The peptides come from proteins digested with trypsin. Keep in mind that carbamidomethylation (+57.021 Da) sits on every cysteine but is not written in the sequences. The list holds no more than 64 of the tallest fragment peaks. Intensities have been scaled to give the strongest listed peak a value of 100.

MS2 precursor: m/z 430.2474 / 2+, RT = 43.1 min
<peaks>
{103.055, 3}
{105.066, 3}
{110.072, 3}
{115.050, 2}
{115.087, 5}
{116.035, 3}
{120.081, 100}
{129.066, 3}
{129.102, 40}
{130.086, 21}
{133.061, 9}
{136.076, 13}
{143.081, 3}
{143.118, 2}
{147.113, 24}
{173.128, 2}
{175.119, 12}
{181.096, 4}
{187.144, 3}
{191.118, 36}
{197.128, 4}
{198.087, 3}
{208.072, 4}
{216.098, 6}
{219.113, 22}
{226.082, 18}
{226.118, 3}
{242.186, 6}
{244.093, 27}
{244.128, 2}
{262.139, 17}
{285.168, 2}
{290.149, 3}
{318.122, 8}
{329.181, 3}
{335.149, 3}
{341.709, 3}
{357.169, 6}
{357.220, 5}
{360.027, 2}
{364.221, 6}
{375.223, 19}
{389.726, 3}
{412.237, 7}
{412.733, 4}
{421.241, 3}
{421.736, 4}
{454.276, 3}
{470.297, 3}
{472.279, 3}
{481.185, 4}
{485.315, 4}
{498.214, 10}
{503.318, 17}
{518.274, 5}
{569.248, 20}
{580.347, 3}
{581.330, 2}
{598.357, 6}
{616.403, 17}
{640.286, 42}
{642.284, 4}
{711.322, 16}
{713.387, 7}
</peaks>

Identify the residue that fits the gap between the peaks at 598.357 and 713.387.
gap=115.030; residue=aspartate (D); residue mass=115.027

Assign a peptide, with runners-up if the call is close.
1. (+27.99)-SQLKIDK (fairly confident)

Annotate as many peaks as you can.
116.035 is b1+, 129.102 is y1-H2O+, 130.086 is y1-NH3+, 147.113 is y1+, 216.098 is a2+, 226.082 is b2-H2O+, 244.093 is b2+, 244.128 is y2-H2O+, 262.139 is y2+, 329.181 is a3+, 364.221 is y6-NH3++, 375.223 is y3+, 421.241 is precursor-H2O++, 421.736 is precursor-NH3++, 470.297 is int(LKID), 503.318 is y4+, 580.347 is b5-H2O+, 581.330 is b5-NH3+, 598.357 is b5+, 616.403 is y5+, 713.387 is b6+

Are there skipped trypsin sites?
1 found, after K4.

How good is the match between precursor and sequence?
With a calculated m/z of 430.2478, the error comes to -1.0 ppm.